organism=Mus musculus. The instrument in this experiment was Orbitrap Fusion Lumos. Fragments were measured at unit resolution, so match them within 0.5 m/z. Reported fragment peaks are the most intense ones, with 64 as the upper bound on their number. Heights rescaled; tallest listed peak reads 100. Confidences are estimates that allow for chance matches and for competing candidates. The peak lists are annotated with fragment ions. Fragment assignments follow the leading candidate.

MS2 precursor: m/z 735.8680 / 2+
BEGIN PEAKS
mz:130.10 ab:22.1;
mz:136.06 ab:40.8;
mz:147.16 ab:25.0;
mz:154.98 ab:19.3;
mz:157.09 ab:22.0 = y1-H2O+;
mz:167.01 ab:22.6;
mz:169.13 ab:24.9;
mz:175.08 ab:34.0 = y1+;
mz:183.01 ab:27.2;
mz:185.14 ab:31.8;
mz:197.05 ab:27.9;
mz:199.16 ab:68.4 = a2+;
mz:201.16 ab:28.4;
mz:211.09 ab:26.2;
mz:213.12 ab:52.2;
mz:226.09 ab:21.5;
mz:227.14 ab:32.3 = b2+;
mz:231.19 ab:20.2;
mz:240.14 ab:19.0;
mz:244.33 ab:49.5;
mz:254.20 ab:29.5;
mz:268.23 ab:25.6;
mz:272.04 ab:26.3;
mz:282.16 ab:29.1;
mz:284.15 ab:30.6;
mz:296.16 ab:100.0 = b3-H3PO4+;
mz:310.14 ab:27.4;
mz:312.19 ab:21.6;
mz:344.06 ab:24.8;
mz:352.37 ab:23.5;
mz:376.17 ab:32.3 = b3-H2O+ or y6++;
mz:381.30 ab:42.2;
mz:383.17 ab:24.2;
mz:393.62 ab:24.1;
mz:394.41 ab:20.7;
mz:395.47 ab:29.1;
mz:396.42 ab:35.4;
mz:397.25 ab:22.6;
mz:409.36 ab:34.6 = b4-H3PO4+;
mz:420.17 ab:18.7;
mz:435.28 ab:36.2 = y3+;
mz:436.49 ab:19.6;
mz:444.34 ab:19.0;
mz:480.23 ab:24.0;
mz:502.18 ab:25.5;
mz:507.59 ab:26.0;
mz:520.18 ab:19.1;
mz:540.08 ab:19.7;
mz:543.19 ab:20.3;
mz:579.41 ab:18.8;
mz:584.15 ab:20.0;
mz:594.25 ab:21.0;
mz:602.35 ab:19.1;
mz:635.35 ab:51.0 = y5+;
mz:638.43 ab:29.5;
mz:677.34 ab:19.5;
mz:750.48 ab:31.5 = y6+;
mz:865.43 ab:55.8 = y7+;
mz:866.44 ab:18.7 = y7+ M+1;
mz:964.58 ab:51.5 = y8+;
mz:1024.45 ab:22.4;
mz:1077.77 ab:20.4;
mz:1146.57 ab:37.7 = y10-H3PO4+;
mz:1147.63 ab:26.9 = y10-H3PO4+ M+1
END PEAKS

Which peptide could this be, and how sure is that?
  LLS(ph)LVDDEAFIR (99%)

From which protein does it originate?
Glycogen phosphorylase, brain form (Pygb, Q8CI94), residues 522 to 533.

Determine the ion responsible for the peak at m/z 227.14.
Identity of m/z 227.14: b2+ - the first 2 residues (LL), charge 1+.

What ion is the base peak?
The ion b3-H3PO4+ accounts for m/z 296.16: the first 3 residues (LLS), charge 1+ after loss of phosphoric acid.

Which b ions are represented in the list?
b2.